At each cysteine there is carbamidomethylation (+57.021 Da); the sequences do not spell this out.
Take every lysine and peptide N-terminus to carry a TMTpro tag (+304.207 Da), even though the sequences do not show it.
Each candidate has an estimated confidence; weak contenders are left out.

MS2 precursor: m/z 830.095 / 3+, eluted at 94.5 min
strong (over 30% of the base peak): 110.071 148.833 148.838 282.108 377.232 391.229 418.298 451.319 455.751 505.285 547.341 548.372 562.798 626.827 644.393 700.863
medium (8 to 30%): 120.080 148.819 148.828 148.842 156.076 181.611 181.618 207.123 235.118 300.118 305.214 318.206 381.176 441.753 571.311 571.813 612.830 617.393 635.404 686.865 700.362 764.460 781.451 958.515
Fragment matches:
* 110.071 = Imm-H
* 120.080 = Imm-F
* 207.123 = internal PH-CO
* 235.118 = internal PH
* 305.214 = whole tag
* 391.229 = b4^2
* 418.298 = b1
* 451.319 = y1
* 455.751 = b5^2
* 505.285 = b6^2
* 547.341 = b2
* 548.372 = y2
* 562.798 = b7^2
* 617.393 = y3-H3PO4
* 626.827 = b8^2
* 644.393 = b3
* 700.362 = b9^2
* 700.863 = b9^2 isotope
* 764.460 = y4-H3PO4
* 781.451 = b4
Call: LEPHEVDQFLNFS[Phospho]PK
Confidence: very strong
Formula: C99[13C]14H173N22[15N]4O34P; Calculated mass: 2487.2696 Da; Share of listed intensity explained: 67%; Bonds covered: 11 of 14; Source protein: Cyclic AMP-responsive element-binding protein 3-like protein 2 (CREB3L2, Q70SY1); Location: 179-193; Protein's organism: Homo sapiens; Residues the ladder does not order: L10-S13

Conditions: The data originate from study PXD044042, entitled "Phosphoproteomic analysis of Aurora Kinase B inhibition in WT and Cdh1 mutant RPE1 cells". Species sampled: Homo sapiens. The protein sample was treated with trypsin for digestion. How were the spectra acquired? On Orbitrap Eclipse, using HCD.